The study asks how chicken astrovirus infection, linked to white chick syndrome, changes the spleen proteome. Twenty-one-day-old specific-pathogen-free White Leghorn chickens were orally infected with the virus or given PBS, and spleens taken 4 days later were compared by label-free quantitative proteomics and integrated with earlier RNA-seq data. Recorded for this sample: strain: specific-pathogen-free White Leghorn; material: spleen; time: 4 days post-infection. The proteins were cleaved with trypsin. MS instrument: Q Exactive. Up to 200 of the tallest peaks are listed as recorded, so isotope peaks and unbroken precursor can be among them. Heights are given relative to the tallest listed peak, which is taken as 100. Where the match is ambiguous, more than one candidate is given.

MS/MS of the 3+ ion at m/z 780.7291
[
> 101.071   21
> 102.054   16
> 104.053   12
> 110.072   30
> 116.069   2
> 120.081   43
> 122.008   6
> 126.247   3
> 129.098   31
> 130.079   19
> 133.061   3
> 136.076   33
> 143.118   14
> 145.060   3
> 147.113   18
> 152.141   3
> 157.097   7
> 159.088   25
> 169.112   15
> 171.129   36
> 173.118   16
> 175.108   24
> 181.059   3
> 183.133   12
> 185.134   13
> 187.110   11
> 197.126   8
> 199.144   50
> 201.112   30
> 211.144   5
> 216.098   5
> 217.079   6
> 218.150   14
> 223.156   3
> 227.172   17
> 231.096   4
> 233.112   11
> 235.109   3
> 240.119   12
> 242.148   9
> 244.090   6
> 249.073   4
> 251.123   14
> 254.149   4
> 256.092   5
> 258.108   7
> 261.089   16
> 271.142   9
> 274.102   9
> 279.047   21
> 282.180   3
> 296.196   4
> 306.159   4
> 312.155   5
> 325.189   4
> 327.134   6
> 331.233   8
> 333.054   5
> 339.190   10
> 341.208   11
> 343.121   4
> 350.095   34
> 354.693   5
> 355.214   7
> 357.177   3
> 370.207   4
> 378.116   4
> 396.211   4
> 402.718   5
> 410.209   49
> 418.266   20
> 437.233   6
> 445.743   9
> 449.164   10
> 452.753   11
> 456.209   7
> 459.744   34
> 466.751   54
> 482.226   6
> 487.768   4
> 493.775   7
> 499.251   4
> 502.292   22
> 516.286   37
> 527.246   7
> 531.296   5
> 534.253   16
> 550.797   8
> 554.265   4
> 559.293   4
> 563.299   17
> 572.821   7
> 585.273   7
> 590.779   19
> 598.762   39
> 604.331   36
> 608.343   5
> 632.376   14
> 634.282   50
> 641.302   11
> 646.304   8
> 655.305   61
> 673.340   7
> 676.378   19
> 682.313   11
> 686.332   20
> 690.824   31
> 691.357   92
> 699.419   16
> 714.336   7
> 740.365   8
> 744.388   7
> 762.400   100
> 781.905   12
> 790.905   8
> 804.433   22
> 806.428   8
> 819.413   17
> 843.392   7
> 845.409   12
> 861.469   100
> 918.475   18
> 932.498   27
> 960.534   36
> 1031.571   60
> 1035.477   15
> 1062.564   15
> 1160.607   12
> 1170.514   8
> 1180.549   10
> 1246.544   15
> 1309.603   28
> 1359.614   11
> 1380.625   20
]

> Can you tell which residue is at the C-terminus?
Residue: lysine (K).

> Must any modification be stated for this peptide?
Yes, this peptide carries methylthio (MMTS) blocking on C10.

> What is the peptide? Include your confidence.
IPQSHIQQVC(+45.99)EAVVASGESLAK, 0.99

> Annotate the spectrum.
mz,ion
101.071,immonium Q
102.054,immonium E
110.072,immonium H
145.060,int. SG
147.113,y1
199.144,int. VV
211.144,b2
216.098,int. QS
218.150,y2
242.148,int. IQ
249.073,int. VC(+45.99)
256.092,int. SGE-18
274.102,int. SGE
279.047,int. C(+45.99)E
331.233,y3
370.207,int. IQQ
378.116,int. VC(+45.99)E
402.718,b7(2+)
418.266,y4
466.751,b8(2+)
516.286,b9(2+)
563.299,b5
590.779,b10(2+)
604.331,y6
646.304,b11-18(2+)
655.305,b11(2+)
676.378,b6
682.313,b12-17(2+)
690.824,b12(2+)
691.357,y7
740.365,b13(2+)
744.388,y8-18
762.400,y8
804.433,b7
861.469,y9
932.498,b8
960.534,y10
1031.571,b9
1160.607,y12
1180.549,b10
1309.603,b11
1380.625,b12

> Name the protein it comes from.
Glutathione S-transferase LANCL1 (LANCL1, A0A8V0Y5A9), residues 223 to 244; it is shared, with other genes numbering 1.

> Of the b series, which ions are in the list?
b2, b5, b6, b7, b8, b9, b10, b11, b12 and b13.

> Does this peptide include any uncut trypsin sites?
Missed cleavages: none.

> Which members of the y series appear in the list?
y1, y2, y3, y4, y6, y7, y8, y9, y10 and y12.